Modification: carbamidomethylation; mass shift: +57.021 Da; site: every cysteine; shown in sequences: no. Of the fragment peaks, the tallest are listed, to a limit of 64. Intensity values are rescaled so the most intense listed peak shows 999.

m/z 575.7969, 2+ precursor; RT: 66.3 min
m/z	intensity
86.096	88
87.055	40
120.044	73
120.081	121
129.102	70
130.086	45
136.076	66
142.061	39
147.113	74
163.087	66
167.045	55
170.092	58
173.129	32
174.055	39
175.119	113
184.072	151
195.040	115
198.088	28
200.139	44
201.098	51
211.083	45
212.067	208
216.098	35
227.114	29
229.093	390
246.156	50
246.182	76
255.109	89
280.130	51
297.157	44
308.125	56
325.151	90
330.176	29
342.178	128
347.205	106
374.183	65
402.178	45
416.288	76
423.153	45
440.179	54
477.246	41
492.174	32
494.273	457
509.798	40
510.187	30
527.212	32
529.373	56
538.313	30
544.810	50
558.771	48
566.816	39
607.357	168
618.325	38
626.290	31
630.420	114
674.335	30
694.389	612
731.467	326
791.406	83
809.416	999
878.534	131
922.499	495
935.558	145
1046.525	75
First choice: NNLDSIFTAR
Estimated confidence: 99%
Chemical formula: C49H79N15O17; Mass error: +1.2 ppm; Share of listed intensity explained: 61%; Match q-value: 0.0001; From protein: Uncharacterized protein (KIW84_061245, A0A9D4W3X8); Order not fixed by the main ion series: none
Ions assigned:
86.096	88	imm L/I
87.055	40	a1
120.044	73	unknown
120.081	121	imm F
129.102	70	unknown
130.086	45	unknown
136.076	66	unknown
142.061	39	unknown
147.113	74	unknown
163.087	66	unknown
167.045	55	unknown
170.092	58	unknown
173.129	32	unknown
174.055	39	unknown
175.119	113	y1
184.072	151	unknown
195.040	115	unknown
198.088	28	unknown
200.139	44	unknown
201.098	51	a2
211.083	45	b2-H2O
212.067	208	b2-NH3
216.098	35	unknown
227.114	29	unknown
229.093	390	b2
246.156	50	y2
246.182	76	unknown
255.109	89	unknown
280.130	51	unknown
297.157	44	unknown
308.125	56	unknown
325.151	90	b3-NH3
330.176	29	y3-NH3
342.178	128	b3
347.205	106	y3
374.183	65	unknown
402.178	45	unknown
416.288	76	unknown
423.153	45	unknown
440.179	54	b4-NH3
477.246	41	y4-NH3
492.174	32	unknown
494.273	457	y4
509.798	40	unknown
510.187	30	unknown
527.212	32	b5-NH3
529.373	56	unknown
538.313	30	unknown
544.810	50	unknown
558.771	48	unknown
566.816	39	unknown
607.357	168	y5
618.325	38	unknown
626.290	31	unknown
630.420	114	unknown
674.335	30	unknown
694.389	612	y6
731.467	326	unknown
791.406	83	y7-H2O
809.416	999	y7
878.534	131	unknown
922.499	495	y8
935.558	145	unknown
1046.525	75	unknown

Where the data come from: The sample under study is from Lathyrus oleraceus. The sample: material: chloroplast membrane fraction; extract: sucrose gradient membrane fraction, in-gel tryptic digest. The digest was prepared with trypsin. Run on Orbitrap Eclipse.